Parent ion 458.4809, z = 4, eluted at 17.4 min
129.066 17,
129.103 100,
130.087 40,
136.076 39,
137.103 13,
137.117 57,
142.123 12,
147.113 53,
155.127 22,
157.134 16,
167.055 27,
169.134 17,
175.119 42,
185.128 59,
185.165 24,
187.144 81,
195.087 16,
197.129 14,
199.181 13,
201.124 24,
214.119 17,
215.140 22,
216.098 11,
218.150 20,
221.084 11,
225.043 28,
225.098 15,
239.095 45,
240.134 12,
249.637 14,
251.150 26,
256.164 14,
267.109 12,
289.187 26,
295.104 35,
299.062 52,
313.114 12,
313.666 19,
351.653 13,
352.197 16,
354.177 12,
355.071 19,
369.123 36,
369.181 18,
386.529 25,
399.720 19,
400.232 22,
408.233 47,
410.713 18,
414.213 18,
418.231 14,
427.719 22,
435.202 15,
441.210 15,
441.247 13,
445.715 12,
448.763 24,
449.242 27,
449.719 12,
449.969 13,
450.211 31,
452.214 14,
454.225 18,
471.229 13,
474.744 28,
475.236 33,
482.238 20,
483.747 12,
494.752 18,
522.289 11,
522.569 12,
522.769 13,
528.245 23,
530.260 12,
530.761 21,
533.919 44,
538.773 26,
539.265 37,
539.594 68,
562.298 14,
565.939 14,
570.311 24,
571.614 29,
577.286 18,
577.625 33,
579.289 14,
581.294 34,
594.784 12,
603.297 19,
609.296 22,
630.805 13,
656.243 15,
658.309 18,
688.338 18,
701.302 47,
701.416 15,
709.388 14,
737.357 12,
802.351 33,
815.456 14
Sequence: TIHEQQQQEKYEAAK - very strong, 99%
Mods: none | Elemental formula: C78H123N23O28 | Precursor error: +2.0 ppm | Explained intensity: 36% | Bond coverage: 12 of 14 | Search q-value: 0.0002 | Source protein: Rasputin (rin, Q9NH72) | Position in protein: 362-376
Annotation: y1 147.113 | y2 218.150 | y3 289.187 | y4 418.231 | y5 581.294 | y6 709.388 | y8++ 483.747 | y13+++ 539.594 | y14+++ 577.286 | b2 215.140 | b3 352.197 | b5 609.296 | b6 737.357 | b6++ 369.181 | y1-H2O 129.103 | y1-NH3 130.087 | y2-NH3 201.124 | y7-H2O++ 410.713 | y8-H2O++ 474.744 | y8-NH3++ 475.236 | y9-H2O++ 538.773 | y9-NH3++ 539.265 | y10-NH3++ 603.297 | b2-H2O 197.129 | a2 187.144 | precursor-NH3++++ 454.225 | Y immonium 136.076 | y14+++ 13C 577.625

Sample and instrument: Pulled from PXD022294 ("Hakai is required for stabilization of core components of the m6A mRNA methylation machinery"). The sample was obtained from Drosophila melanogaster. Recorded for this sample: strain: S2R+; material: cells; silac mix: Hakai knockdown (heavy) vs lacZ control knockdown (light), forward. Enzyme used for proteolysis: trypsin. Data were collected with HCD fragmentation on Q Exactive Plus.